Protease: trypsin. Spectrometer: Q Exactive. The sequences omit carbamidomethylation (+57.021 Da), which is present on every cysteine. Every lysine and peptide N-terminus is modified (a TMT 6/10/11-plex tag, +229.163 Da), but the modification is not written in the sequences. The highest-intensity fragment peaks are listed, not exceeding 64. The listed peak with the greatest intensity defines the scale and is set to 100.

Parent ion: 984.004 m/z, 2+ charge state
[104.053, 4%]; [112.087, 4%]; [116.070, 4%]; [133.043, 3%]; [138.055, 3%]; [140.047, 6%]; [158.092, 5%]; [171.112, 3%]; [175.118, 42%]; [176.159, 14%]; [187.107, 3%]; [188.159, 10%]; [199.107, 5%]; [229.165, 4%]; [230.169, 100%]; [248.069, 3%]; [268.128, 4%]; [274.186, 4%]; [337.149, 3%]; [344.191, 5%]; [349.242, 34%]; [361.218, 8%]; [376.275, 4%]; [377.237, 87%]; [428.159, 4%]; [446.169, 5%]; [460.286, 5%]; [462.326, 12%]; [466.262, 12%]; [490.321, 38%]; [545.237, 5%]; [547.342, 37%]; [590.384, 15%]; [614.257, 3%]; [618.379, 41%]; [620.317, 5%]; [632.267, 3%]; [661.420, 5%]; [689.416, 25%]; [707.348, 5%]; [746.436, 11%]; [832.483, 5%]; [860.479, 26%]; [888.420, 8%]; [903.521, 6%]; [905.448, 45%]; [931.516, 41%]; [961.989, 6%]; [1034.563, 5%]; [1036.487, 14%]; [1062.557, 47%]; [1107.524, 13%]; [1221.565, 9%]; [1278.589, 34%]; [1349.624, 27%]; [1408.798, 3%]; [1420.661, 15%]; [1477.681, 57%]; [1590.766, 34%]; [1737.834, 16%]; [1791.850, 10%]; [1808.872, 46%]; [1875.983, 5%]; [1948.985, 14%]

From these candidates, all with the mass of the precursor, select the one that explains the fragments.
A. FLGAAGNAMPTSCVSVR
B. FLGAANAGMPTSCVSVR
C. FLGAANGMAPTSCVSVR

Option A. The counts of b and y ions that match are 24 for A, 20 for B and 20 for C.

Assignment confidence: firm, 99%
Matched peaks:
- imm(M), 104.053
- imm(R-NH3), 112.087
- imm(C(cam)), 133.043
- y1-NH3, 158.092
- internal LG, 171.112
- y1, 175.118
- internal VS, 187.107
- internal PT, 199.107
- cleaved tag, 230.169
- internal SC, 248.069
- y2, 274.186
- y3-NH3, 344.191
- a1, 349.242
- y3, 361.218
- b1, 377.237
- internal PTSC, 446.169
- y4, 460.286
- a2, 462.326
- b2, 490.321
- internal PTSCV, 545.237
- b3, 547.342
- a4, 590.384
- b4, 618.379
- y5, 620.317
- internal PTSCVS, 632.267
- a5, 661.420
- b5, 689.416
- y6, 707.348
- b6, 746.436
- a7, 832.483
- b7, 860.479
- y8-NH3, 888.420
- a8, 903.521
- y8, 905.448
- b8, 931.516
- a9, 1034.563
- y9, 1036.487
- b9, 1062.557
- y10, 1107.524
- y11, 1221.565
- y12, 1278.589
- y13, 1349.624
- y14, 1420.661
- y15, 1477.681
- y16, 1590.766